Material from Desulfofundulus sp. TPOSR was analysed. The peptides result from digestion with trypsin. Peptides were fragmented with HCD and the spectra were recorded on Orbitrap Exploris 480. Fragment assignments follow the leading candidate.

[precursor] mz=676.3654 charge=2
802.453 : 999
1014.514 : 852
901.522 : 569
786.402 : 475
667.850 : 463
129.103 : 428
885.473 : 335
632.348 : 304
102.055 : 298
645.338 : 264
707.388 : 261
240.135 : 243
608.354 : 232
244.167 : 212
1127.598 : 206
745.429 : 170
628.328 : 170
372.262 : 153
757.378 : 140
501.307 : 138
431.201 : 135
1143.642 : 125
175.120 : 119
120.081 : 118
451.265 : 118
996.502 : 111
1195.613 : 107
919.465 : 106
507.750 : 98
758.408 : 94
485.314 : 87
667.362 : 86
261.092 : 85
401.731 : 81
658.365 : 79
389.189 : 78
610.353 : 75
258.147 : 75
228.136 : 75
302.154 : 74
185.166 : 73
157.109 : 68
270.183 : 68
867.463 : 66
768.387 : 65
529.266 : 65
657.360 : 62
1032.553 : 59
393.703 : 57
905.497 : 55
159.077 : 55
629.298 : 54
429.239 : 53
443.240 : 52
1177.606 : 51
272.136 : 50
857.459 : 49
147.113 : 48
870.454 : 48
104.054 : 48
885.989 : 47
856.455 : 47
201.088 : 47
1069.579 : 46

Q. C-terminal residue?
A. R, that is, arginine.

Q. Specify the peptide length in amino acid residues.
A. Residue count: 11.

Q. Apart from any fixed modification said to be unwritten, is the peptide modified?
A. No, nothing to report.

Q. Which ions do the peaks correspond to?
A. parent-17^2+ 667.850, b5 645.338, y6 707.388, y1 175.120, F immonium 120.081, y10 1195.613, y8 919.465, parent-18^2+ 667.362, y1-18 157.109, y9 1032.553, b7 905.497, b10 1177.606, y2-17 272.136

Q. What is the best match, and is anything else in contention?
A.
1) RYLPDLFSANR [99%]

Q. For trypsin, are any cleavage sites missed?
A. 1 skipped, after R1.